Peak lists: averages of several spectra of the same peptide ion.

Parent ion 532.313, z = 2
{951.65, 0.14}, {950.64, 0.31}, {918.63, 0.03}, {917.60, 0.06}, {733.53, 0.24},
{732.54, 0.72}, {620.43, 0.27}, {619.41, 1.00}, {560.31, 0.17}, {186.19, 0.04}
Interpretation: IAFLDFPLK [99%]
Chemical formula: C54H82N10O12; Monoisotopic mass: 1062.6114 Da; Matched intensity: 99%; Cleavages seen: 5 of 8
Matched peaks:
619.41,y5
732.54,y6
950.64,y8
620.43,y5 M+1
733.53,y6 M+1
560.31,b5
951.65,y8 M+1
917.60,b8
918.63,b8 M+1

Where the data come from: The sample is from Plasmodium falciparum. Dissociation method: CID. Fragment m/z values are accurate only to about 0.5.